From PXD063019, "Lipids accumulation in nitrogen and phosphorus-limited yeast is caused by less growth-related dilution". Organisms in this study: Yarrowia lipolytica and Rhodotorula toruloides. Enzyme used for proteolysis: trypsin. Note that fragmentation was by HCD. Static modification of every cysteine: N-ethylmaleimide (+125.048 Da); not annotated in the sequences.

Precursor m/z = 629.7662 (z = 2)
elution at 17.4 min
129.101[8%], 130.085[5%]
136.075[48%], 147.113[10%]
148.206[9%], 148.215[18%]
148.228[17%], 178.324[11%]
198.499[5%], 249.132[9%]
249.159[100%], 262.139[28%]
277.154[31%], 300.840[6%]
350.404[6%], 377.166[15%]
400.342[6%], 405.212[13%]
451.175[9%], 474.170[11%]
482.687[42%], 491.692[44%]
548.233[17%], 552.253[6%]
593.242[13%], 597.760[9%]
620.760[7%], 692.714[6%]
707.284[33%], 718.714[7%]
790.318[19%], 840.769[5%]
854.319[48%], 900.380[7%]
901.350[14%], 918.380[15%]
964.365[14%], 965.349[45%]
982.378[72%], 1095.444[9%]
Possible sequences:
1) YLQM(+15.99)NTDDDK (confidence 0.99)
Modifications: oxidation on M4; Molecular formula: C51H79N13O22S; Monoisotopic mass: 1257.5183 Da; Precursor error: -0.4 ppm; Matched intensity: 79%; Observed mass: 1257.518 Da; Residues the ladder does not order: T6-D7
Ion assignments:
129.101[8%] = y(1)-H2O, 130.085[5%] = y(1)-NH3
136.075[48%] = immonium Y, 147.113[10%] = y(1)
148.206[9%] = ?, 148.215[18%] = ?
148.228[17%] = ?, 178.324[11%] = ?
198.499[5%] = ?, 249.132[9%] = ?
249.159[100%] = a(2), 262.139[28%] = y(2)
277.154[31%] = b(2), 300.840[6%] = ?
350.404[6%] = ?, 377.166[15%] = y(3)
400.342[6%] = ?, 405.212[13%] = b(3)
451.175[9%] = ?, 474.170[11%] = ?
482.687[42%] = y(8)-H2O(2+), 491.692[44%] = y(8)(2+)
548.233[17%] = y(9)(2+), 552.253[6%] = b(4)
593.242[13%] = y(5), 597.760[9%] = ?
620.760[7%] = prec-H2O(2+), 692.714[6%] = ?
707.284[33%] = y(6), 718.714[7%] = ?
790.318[19%] = y(7)-CH4SO, 840.769[5%] = ?
854.319[48%] = y(7), 900.380[7%] = ?
901.350[14%] = ?, 918.380[15%] = y(8)-CH4SO
964.365[14%] = y(8)-H2O, 965.349[45%] = y(8)-NH3
982.378[72%] = y(8), 1095.444[9%] = ?